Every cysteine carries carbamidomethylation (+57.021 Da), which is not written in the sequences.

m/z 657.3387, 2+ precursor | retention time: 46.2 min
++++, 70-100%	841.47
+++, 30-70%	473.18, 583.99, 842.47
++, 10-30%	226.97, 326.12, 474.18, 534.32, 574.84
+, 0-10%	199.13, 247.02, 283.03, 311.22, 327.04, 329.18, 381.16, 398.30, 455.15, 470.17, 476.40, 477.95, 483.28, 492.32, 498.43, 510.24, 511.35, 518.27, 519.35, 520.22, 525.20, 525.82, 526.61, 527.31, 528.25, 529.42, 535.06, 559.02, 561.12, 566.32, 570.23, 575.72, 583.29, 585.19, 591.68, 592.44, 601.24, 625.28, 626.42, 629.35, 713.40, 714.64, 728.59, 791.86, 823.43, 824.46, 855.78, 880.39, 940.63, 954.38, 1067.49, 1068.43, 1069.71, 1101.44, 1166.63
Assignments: y2 +VE = 247.02 | y4 +PE = 473.18 | y5 +Q = 601.24 | y9 = 1101.44 | b5 = 626.42 | b6 +S = 713.40 | b7 +Q = 841.47 | b9 +PE = 1067.49 | b9++ = 534.32 | b10 +V = 1166.63 | b10++ = 583.99 | y4-H2O = 455.15 | y5-H2O = 583.29 | b7-H2O = 823.43 | b10-H2O++ = 574.84 | y4 iso1 = 474.18 | b7 iso1 = 842.47 | b9 iso1 = 1068.43
Putative IDs:
1) IVERQSQPEVE (0.99)
Molecular formula: C55H92N16O21
Bonds covered: 6 of 10
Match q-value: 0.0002
Protein: Actin-related protein 2/3 complex subunit 4 (arc4, Q92352)
Protein positions: 29-39
Taxon: Schizosaccharomyces pombe
Observed mass: 1312.663 Da
Order taken from the database: I1-V2, E3-Q5, P8-E9

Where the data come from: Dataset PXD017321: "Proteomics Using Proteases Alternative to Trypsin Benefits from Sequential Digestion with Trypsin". The sample was prepared from Schizosaccharomyces pombe OY26. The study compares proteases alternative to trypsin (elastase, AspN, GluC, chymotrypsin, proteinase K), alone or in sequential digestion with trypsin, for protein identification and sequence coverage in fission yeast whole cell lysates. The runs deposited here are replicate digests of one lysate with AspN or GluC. The sample: strain: oy26; material: whole cell lysate; extract: in-gel digest with GluC. Cleaved with Glu-C. Which instrument and fragmentation? LTQ Orbitrap Elite and CID. Fragment masses are of low resolution, good to about 0.5 m/z.